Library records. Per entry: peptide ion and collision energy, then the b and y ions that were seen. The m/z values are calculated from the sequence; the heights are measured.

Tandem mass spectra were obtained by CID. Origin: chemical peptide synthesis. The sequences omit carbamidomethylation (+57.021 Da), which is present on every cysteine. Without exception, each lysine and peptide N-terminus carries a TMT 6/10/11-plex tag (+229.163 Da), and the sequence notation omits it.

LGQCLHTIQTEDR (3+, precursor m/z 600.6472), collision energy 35
- 175.119 = 11% [y1]
- 290.146 = 53% [y2]
- 343.254 = 8% [b1]
- 400.276 = 7% [b2]
- 419.188 = 5% [y3]
- 469.758 = 60% [b6²⁺]
- 520.236 = 2% [y4]
- 520.281 = 100% [b7²⁺]
- 528.334 = 14% [b3]
- 556.788 = 3% [y9²⁺]
- 576.823 = 17% [b8²⁺]
- 640.853 = 23% [b9²⁺]
- 648.295 = 35% [y5]
- 688.365 = 34% [b4]
- 691.377 = 7% [b10²⁺]
- 729.344 = 6% [y12²⁺]
- 755.898 = 31% [b11²⁺]
- 761.379 = 62% [y6]
- 801.449 = 74% [b5]
- 813.411 = 48% [b12²⁺]
- 862.427 = 82% [y7]
- 938.508 = 6% [b6]
- 999.485 = 22% [y8]
- 1039.556 = 2% [b7]
- 1112.569 = 1% [y9]
- 1152.640 = 3% [b8]

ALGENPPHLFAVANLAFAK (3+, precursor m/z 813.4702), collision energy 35
- 376.276 = 19% [y1]
- 414.291 = 1% [b2]
- 446.776 = 2% [y6²⁺]
- 447.313 = 28% [y2]
- 523.285 = 30% [b8²⁺]
- 579.827 = 30% [b9²⁺]
- 594.381 = 63% [y3]
- 600.355 = 7% [b4]
- 653.361 = 42% [b10²⁺]
- 665.418 = 75% [y4]
- 688.880 = 45% [b11²⁺]
- 697.424 = 1% [y11²⁺]
- 714.398 = 20% [b5]
- 738.414 = 54% [b12²⁺]
- 765.953 = 1% [y12²⁺]
- 773.933 = 38% [b13²⁺]
- 778.502 = 16% [y5]
- 830.954 = 33% [b14²⁺]
- 863.006 = 12% [y14²⁺]
- 887.496 = 72% [b15²⁺]
- 892.545 = 29% [y6]
- 920.028 = 5% [y15²⁺]
- 923.015 = 100% [b16²⁺]
- 963.582 = 29% [y7]
- 996.549 = 46% [b17²⁺]
- 1013.060 = 2% [y17²⁺]
- 1032.067 = 44% [b18²⁺]
- 1045.563 = 5% [b8]
- 1062.651 = 13% [y8]
- 1133.688 = 12% [y9]
- 1158.647 = 2% [b9]
- 1280.756 = 10% [y10]
- 1376.752 = 1% [b11]
- 1393.840 = 3% [y11]

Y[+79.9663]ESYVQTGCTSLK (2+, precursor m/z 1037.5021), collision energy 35
- 376.276 = 39% [y1]
- 473.200 = 25% [b1]
- 489.360 = 16% [y2]
- 576.392 = 22% [y3]
- 602.242 = 28% [b2]
- 677.440 = 22% [y4]
- 689.274 = 6% [b3]
- 736.884 = 1% [y11²⁺]
- 801.406 = 2% [y12²⁺]
- 837.470 = 17% [y5]
- 852.338 = 36% [b4]
- 894.492 = 66% [y6]
- 951.406 = 100% [b5]
- 995.539 = 79% [y7]
- 1079.465 = 64% [b6]
- 1123.598 = 78% [y8]
- 1180.512 = 4% [b7]
- 1222.666 = 50% [y9]
- 1237.534 = 7% [b8]
- 1385.730 = 18% [y10]
- 1397.565 = 9% [b9]
- 1472.762 = 33% [y11]
- 1498.612 = 3% [b10]
- 1585.644 = 2% [b11]
- 1601.804 = 20% [y12]
- 1698.728 = 6% [b12]

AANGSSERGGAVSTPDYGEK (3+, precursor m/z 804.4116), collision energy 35
- 301.207 = 4% [b1]
- 372.244 = 4% [b2]
- 376.276 = 16% [y1]
- 469.245 = 7% [y6²⁺]
- 486.287 = 5% [b3]
- 501.762 = 8% [b8²⁺]
- 505.318 = 4% [y2]
- 519.769 = 1% [y7²⁺]
- 530.273 = 2% [b9²⁺]
- 543.309 = 3% [b4]
- 558.783 = 1% [b10²⁺]
- 562.340 = 13% [y3]
- 563.285 = 3% [y8²⁺]
- 594.302 = 6% [b11²⁺]
- 612.819 = 2% [y9²⁺]
- 630.341 = 11% [b5]
- 643.836 = 9% [b12²⁺]
- 648.338 = 1% [y10²⁺]
- 687.352 = 9% [b13²⁺]
- 717.373 = 4% [b6]
- 725.403 = 92% [y4]
- 737.876 = 13% [b14²⁺]
- 783.410 = 100% [y13²⁺]
- 786.402 = 12% [b15²⁺]
- 840.430 = 3% [y5]
- 843.916 = 81% [b16²⁺]
- 846.415 = 10% [b7]
- 847.931 = 5% [y14²⁺]
- 891.447 = 3% [y15²⁺]
- 925.448 = 5% [b17²⁺]
- 934.963 = 3% [y16²⁺]
- 937.483 = 36% [y6]
- 953.958 = 6% [b18²⁺]
- 963.474 = 10% [y17²⁺]
- 1002.517 = 2% [b8]
- 1018.480 = 24% [b19²⁺]
- 1020.495 = 13% [y18²⁺]
- 1038.531 = 6% [y7]
- 1056.014 = 22% [y19²⁺]
- 1125.562 = 10% [y8]
- 1187.597 = 1% [b11]
- 1224.631 = 3% [y9]
- 1286.665 = 2% [b12]
- 1352.690 = 1% [y11]
- 1373.697 = 1% [b13]
- 1409.711 = 5% [y12]
- 1474.745 = 3% [b14]
- 1686.824 = 3% [b16]

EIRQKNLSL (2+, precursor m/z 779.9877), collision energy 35
- 359.213 = 6% [b1]
- 472.297 = 3% [b2]
- 544.343 = 10% [y7²⁺]
- 557.361 = 8% [b5²⁺]
- 600.885 = 100% [y8²⁺]
- 614.382 = 32% [b6²⁺]
- 628.398 = 6% [b3]
- 670.924 = 18% [b7²⁺]
- 714.440 = 42% [b8²⁺]
- 756.457 = 6% [b4]
- 803.519 = 5% [y5]
- 931.577 = 8% [y6]
- 1087.678 = 3% [y7]
- 1200.763 = 6% [y8]
- 1227.757 = 1% [b6]

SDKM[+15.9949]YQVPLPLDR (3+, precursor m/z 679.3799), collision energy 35
- 432.229 = 40% [b2]
- 614.326 = 60% [b6²⁺]
- 663.860 = 100% [b7²⁺]
- 710.420 = 80% [y6]
- 768.928 = 40% [b9²⁺]
- 802.955 = 40% [y11²⁺]
- 931.510 = 60% [b12²⁺]

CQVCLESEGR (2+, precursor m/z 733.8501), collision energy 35
- 232.140 = 50% [y2]
- 289.132 = 14% [y5²⁺]
- 345.674 = 7% [y6²⁺]
- 361.183 = 14% [y3]
- 390.201 = 43% [b1]
- 448.215 = 100% [y4]
- 475.224 = 14% [y8²⁺]
- 518.259 = 43% [b2]
- 577.258 = 21% [y5]
- 617.328 = 57% [b3]
- 690.342 = 29% [y6]
- 777.359 = 29% [b4]
- 850.372 = 21% [y7]
- 890.443 = 29% [b5]
- 949.441 = 21% [y8]
- 1019.485 = 57% [b6]
- 1077.499 = 21% [y9]
- 1106.517 = 7% [b7]
- 1235.560 = 14% [b8]

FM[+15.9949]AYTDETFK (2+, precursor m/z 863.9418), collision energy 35
- 376.276 = 33% [y1]
- 377.239 = 17% [b1]
- 624.392 = 33% [y3]
- 753.434 = 100% [y4]
- 758.374 = 17% [b4]
- 969.509 = 17% [y6]
- 974.449 = 50% [b6]
- 1132.572 = 17% [y7]

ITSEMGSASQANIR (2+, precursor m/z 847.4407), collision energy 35
- 288.203 = 2% [y2]
- 343.254 = 34% [b1]
- 402.246 = 5% [y3]
- 444.302 = 19% [b2]
- 473.283 = 6% [y4]
- 531.334 = 14% [b3]
- 601.342 = 7% [y5]
- 660.377 = 60% [b4]
- 688.374 = 21% [y6]
- 759.411 = 16% [y7]
- 791.417 = 42% [b5]
- 903.464 = 45% [y9]
- 935.471 = 16% [b7]
- 1006.508 = 19% [b8]
- 1034.505 = 61% [y10]
- 1093.540 = 12% [b9]
- 1163.547 = 18% [y11]
- 1221.598 = 12% [b10]
- 1250.579 = 35% [y12]
- 1292.635 = 11% [b11]
- 1351.627 = 100% [y13]
- 1406.678 = 13% [b12]
- 1519.762 = 16% [b13]

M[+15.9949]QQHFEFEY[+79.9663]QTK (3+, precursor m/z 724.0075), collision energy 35
- 376.276 = 48% [y1]
- 377.206 = 15% [b1]
- 385.694 = 33% [b4²⁺]
- 459.229 = 45% [b5²⁺]
- 477.323 = 65% [y2]
- 489.231 = 3% [y5²⁺]
- 505.264 = 6% [b2]
- 523.750 = 91% [b6²⁺]
- 562.765 = 25% [y6²⁺]
- 597.284 = 49% [b7²⁺]
- 605.382 = 57% [y3]
- 627.286 = 3% [y7²⁺]
- 633.323 = 23% [b3]
- 661.805 = 100% [b8²⁺]
- 700.820 = 14% [y8²⁺]
- 769.350 = 21% [y9²⁺]
- 770.382 = 41% [b4]
- 783.320 = 69% [b9²⁺]
- 833.379 = 9% [y10²⁺]
- 847.350 = 55% [b10²⁺]
- 848.412 = 92% [y4]
- 897.873 = 13% [b11²⁺]
- 917.450 = 12% [b5]
- 977.454 = 22% [y5]
- 1046.493 = 18% [b6]
- 1124.523 = 64% [y6]
- 1193.561 = 5% [b7]
- 1253.565 = 1% [y7]
- 1322.604 = 1% [b8]
- 1400.634 = 6% [y8]